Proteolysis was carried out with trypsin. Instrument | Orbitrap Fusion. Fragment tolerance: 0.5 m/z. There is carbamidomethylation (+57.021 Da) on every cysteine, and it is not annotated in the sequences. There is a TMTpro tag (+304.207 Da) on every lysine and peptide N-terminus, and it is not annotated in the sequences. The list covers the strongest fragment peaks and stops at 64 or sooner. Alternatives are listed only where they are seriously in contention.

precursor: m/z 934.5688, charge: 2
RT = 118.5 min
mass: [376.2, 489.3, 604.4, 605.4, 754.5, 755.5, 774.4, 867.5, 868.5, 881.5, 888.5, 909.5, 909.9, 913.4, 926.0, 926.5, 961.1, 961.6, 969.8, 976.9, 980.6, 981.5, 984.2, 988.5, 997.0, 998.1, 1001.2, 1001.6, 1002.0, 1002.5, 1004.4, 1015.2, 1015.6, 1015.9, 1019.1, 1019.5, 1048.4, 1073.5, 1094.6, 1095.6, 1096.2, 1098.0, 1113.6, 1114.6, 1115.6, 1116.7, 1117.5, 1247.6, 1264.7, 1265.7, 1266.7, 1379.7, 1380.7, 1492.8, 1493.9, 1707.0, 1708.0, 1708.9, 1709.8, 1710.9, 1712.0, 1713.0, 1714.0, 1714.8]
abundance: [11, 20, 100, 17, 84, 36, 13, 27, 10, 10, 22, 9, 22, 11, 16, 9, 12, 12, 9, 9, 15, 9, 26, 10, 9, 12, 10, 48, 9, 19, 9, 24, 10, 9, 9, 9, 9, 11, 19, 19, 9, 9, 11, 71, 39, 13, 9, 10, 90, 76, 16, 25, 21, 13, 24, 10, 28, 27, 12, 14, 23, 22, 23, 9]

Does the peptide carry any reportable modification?
No modification to report.

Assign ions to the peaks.
b1 376.2; b2 489.3; b3 604.4; b3 M+1 605.4; y7 754.5; y7 M+1 755.5; b5 774.4; y8 867.5; y8 M+1 868.5; b6 888.5; y9 980.6; y9 M+1 981.5; b7 1001.6; y10 1094.6; b8 1114.6; b8 M+1 1115.6; y12 1264.7; y12 M+1 1265.7; y13 1379.7; y13 M+1 1380.7; y14 1492.8

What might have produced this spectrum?
AIDGLNLLPALLQGR
Certainty: 99%

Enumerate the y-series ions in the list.
y7, y8, y9, y10, y12, y13 and y14.

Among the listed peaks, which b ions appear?
b1, b2, b3, b5, b6, b7 and b8.

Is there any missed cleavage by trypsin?
The peptide contains none.